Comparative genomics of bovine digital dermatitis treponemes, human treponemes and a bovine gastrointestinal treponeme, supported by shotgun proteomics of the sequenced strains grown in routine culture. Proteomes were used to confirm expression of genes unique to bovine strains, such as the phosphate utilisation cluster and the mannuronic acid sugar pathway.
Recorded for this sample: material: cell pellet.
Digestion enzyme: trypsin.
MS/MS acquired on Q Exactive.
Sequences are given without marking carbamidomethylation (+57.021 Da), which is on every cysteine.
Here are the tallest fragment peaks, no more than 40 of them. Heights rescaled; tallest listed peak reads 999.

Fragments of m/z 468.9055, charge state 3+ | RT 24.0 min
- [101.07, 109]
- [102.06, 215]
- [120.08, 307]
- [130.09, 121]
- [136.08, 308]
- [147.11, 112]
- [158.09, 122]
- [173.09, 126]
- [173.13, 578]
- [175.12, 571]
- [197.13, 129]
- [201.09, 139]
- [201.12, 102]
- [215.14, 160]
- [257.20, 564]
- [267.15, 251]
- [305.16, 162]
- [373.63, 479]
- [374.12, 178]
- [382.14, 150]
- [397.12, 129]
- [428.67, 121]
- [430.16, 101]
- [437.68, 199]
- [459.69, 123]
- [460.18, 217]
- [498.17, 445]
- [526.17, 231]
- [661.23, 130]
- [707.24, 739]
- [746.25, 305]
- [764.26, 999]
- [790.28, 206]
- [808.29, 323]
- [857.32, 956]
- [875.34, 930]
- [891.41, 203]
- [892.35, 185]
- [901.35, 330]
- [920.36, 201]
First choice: TVAELSEEEKNR
Probability correct: 0.90
Not ruled out: none close
Elemental formula: C57H97N17O24
Monoisotopic mass: 1403.6892 Da
Precursor mass error: +3.9 ppm
Bonds covered: 3 of 11
Neutral mass: 1403.695 Da
Order taken from the database: T1-V2, A3-L5, S6-N11
Labelled peaks: [(102.06, "immonium E"), (158.09, "y1-NH3"), (173.13, "a2"), (175.12, "y1"), (201.12, "b2"), (891.41, "y7")]